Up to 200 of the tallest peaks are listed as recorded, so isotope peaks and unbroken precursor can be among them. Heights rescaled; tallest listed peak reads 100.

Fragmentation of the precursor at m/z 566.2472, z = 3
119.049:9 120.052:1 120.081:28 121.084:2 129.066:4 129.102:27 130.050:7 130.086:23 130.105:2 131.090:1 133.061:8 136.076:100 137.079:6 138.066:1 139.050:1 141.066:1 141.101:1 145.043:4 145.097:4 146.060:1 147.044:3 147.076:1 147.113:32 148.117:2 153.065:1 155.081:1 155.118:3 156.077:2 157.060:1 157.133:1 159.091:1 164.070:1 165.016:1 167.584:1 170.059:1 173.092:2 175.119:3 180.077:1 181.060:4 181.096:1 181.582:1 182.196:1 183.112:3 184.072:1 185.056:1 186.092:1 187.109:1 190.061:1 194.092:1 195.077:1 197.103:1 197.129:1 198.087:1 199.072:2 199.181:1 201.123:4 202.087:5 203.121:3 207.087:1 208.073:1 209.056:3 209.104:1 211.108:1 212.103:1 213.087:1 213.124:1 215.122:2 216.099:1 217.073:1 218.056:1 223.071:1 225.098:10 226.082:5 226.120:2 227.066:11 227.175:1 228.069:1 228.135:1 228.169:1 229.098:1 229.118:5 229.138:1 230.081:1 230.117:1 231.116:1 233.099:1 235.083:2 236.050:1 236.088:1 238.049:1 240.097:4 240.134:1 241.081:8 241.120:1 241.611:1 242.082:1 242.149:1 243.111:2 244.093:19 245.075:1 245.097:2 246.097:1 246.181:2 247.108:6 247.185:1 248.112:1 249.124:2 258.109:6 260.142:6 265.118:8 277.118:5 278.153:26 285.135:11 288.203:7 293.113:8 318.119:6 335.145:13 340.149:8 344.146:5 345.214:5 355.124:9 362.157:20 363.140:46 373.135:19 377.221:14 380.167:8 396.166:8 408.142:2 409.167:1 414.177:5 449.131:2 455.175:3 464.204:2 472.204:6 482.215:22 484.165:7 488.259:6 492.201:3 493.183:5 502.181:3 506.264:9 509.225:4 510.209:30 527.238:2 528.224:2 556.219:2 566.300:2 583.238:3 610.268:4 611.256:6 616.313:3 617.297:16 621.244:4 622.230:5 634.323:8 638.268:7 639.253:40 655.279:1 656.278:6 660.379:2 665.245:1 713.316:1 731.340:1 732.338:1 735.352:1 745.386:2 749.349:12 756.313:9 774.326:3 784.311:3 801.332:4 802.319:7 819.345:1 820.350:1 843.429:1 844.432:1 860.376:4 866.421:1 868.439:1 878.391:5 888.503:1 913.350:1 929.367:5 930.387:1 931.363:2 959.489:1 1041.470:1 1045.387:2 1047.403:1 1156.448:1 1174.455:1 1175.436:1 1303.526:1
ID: QNHFEYEDQEVMK
Est. probability: 99%
Chemical formula: C73H105N19O26S | Bonds covered: 11 of 12 | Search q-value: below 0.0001 | Protein's organism: Priestia megaterium | Precursor neutral mass: 1695.720 Da | Residues whose order the peaks leave open: Q1-N2
Peaks accounted for: Imm-F (120.081), Imm-F 13C (121.084), y1-18 (129.102), y1-17 (130.086), y1-18 13C (130.105), y1-17 13C (131.090), Imm-Y (136.076), Imm-Y 13C (137.079), y1 (147.113), y1 13C (148.117), b3-18^2+ (181.582), internal EV-28 (201.123), internal VM-28 (203.121), internal EV-18 (211.108), internal DQ-28 (216.099), b2-18 (225.098), b2-17 (226.082), internal ED-18 (227.066), internal ED-18 13C (228.069), internal EV (229.118), internal VM (231.116), internal QE-18 (240.097), b2 (243.111), internal DQ (244.093), internal ED (245.075), internal DQ 13C (245.097), internal DQ 13C2 (246.097), internal FE-28 (249.124), internal QE (258.109), y2-18 (260.142), internal EY-28 (265.118), internal FE (277.118), y2 (278.153), internal HF (285.135), internal EY (293.113), internal EDQ-18 (355.124), b3-18 (362.157), b3-17 (363.140), internal EDQ (373.135), y3 (377.221), b3 (380.167), internal HFE-18 (396.166), internal YED (408.142), internal HFE (414.177), internal DQEV (472.204), internal EDQE (502.181), y4 (506.264), b4-18 (509.225), b4-17 (510.209), b4 (527.238), y5-18 (616.313), y5-17 (617.297), y5 (634.323), b5-18 (638.268), b5-17 (639.253), b5 (656.278), y6-18 (731.340), y6 (749.349), b6-18 (801.332), b6-17 (802.319), b6 (819.345), y7-18 (860.376), y7 (878.391), b7-17 (931.363)

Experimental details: Organism: Priestia megaterium NBRC 15308 = ATCC 14581. The study examines the expression of two isoleucyl-tRNA synthetase genes (ileS1, constitutive; ileS2, stress-induced and conferring mupirocin resistance) in Priestia megaterium. Cells were grown under control conditions and with mupirocin, and their proteomes were analysed. Experimental condition: strain: NBRC 15308 (ATCC 14581). The enzyme used for digestion was trypsin. Data were collected on Q Exactive.